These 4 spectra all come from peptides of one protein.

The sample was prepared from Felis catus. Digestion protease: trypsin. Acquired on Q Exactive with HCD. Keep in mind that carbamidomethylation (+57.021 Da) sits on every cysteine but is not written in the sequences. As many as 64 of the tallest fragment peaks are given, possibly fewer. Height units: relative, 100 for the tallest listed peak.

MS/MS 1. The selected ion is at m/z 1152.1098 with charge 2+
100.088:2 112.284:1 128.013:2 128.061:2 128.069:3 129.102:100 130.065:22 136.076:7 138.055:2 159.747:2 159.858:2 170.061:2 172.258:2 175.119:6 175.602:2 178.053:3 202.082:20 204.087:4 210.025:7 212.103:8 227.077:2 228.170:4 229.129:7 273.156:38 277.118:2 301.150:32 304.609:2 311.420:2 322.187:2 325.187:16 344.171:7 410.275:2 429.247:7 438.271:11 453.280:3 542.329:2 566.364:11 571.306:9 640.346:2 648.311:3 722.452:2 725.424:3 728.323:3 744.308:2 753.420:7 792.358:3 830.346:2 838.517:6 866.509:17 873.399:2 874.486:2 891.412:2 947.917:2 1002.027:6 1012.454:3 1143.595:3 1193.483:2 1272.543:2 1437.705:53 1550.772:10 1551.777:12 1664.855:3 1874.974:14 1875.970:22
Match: SGGVKPNIIPSYSELIYYFR (99%)
What each peak is: 136.076 = imm Y, 175.119 = y(1), 202.082 = b(3), 273.156 = a(4), 301.150 = b(4), 322.187 = y(2), 325.187 = int PNI, 429.247 = b(5), 438.271 = int PNII, 453.280 = int KPNI, 640.346 = b(7), 648.311 = y(4), 753.420 = b(8), 838.517 = a(9), 866.509 = b(9), 874.486 = y(6), 1002.027 = y(16)^2+, 1143.595 = precursor-NH3^2+, 1437.705 = y(11), 1550.772 = y(12), 1551.777 = y(12) iso1, 1874.974 = y(15), 1875.970 = y(15) iso1

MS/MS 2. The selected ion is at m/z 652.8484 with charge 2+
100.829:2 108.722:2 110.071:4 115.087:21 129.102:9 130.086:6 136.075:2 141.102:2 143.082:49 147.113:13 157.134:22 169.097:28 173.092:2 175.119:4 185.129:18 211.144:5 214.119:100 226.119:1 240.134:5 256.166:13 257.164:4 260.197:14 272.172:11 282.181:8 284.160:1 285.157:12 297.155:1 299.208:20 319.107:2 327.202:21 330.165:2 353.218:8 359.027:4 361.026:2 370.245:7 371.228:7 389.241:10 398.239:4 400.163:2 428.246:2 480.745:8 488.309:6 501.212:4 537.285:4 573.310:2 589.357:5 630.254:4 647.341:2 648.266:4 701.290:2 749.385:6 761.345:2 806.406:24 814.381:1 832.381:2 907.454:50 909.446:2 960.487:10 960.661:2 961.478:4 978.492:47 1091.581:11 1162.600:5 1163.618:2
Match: AAALATGCTVEIK (99%)
What each peak is: 115.087 = a(2), 129.102 = y(1)-H2O, 130.086 = y(1)-NH3, 143.082 = b(2), 147.113 = y(1), 157.134 = int AL-CO, 173.092 = int AT, 185.129 = int AL, 214.119 = b(3), 256.166 = int AAL, 260.197 = y(2), 299.208 = a(4), 319.107 = int TGC, 327.202 = b(4), 330.165 = int TVE, 370.245 = a(5), 371.228 = y(3)-H2O, 389.241 = y(3), 398.239 = b(5), 480.745 = y(9)-H2O^2+, 488.309 = y(4), 537.285 = y(10)-H2O^2+, 589.357 = y(5), 749.385 = y(6), 806.406 = y(7), 907.454 = y(8), 960.487 = y(9)-H2O, 978.492 = y(9), 1091.581 = y(10)

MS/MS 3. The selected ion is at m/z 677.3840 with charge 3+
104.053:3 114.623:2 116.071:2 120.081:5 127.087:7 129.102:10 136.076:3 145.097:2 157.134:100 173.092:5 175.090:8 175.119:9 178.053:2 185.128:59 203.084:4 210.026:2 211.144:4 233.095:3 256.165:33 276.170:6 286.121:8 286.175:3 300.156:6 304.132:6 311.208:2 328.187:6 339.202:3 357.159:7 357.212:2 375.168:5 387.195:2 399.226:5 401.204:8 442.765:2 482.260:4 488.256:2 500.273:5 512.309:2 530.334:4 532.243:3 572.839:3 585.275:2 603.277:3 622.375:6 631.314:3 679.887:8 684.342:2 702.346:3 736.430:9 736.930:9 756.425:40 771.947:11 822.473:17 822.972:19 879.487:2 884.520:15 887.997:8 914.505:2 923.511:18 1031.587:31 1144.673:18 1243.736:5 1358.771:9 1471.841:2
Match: ALAMTALDVIFKPELLER (99%)
What each peak is: 104.053 = imm M, 120.081 = imm F, 145.097 = int TA-CO, 157.134 = a(2), 173.092 = int TA, 175.090 = int AM-CO, 175.119 = y(1), 185.128 = b(2), 203.084 = int AM, 233.095 = int MT, 256.165 = b(3), 276.170 = int FK, 286.121 = int AMT-H2O, 286.175 = int TAL, 300.156 = int ALD, 304.132 = int AMT, 328.187 = int LDV, 375.168 = int AMTA, 399.226 = int ALDV, 401.204 = int TALD, 442.765 = y(7)^2+, 488.256 = b(5), 530.334 = y(4), 572.839 = y(9)^2+, 622.375 = y(10)^2+, 679.887 = y(11)^2+, 736.430 = y(12)^2+, 736.930 = y(12)^2+ iso1, 756.425 = y(6), 771.947 = y(13)^2+, 822.473 = y(14)^2+, 822.972 = y(14)^2+ iso1, 879.487 = y(15)-NH3^2+, 884.520 = y(7), 887.997 = y(15)^2+, 914.505 = y(16)-H2O^2+, 923.511 = y(16)^2+, 1031.587 = y(8), 1144.673 = y(9), 1243.736 = y(10), 1358.771 = y(11), 1471.841 = y(12)

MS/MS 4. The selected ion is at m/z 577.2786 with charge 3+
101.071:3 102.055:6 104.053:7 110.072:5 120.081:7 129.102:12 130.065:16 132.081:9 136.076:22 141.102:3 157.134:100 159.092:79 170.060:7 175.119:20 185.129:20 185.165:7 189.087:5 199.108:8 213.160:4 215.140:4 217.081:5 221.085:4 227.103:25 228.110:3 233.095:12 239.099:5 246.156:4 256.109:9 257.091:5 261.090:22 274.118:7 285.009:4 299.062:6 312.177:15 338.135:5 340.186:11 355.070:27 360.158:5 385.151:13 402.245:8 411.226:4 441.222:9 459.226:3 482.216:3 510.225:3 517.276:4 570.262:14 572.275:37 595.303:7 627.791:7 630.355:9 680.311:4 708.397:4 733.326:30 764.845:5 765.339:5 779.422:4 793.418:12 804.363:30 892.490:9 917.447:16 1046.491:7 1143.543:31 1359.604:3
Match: AIWSEPELAYEEHR (99%)
What each peak is: 102.055 = imm E, 110.072 = imm H, 136.076 = imm Y, 157.134 = a(2), 159.092 = imm W, 175.119 = y(1), 185.129 = b(2), 189.087 = int SE-CO, 199.108 = int EP-CO, 217.081 = int SE, 227.103 = int EP, 256.109 = int WS-H2O, 274.118 = int WS, 312.177 = y(2), 340.186 = int PEL, 411.226 = int PELA, 441.222 = y(3), 459.226 = y(7)^2+, 570.262 = y(4), 572.275 = y(9)^2+, 627.791 = y(10)-H2O^2+, 680.311 = y(11)^2+, 733.326 = y(5), 764.845 = y(12)-NH3^2+, 804.363 = y(6), 917.447 = y(7), 1046.491 = y(8), 1143.543 = y(9)
Probable co-eluting peptide: MEVYLDGGIR (2+, m/z 576.79): 261.090 = b(2), 360.158 = b(3), 402.245 = y(4), 517.276 = y(5), 630.355 = y(6), 793.418 = y(7), 892.490 = y(8)

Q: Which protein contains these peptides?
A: Xaa-Arg dipeptidase (PM20D2, A0ABI7XM68).

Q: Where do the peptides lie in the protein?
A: AIWSEPELAYEEHR (44-57), SGGVKPNIIPSYSELIYYFR (254-273), AAALATGCTVEIK (293-305), ALAMTALDVIFKPELLER (397-414).

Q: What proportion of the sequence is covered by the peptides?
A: Coverage 15% (65/433 residues).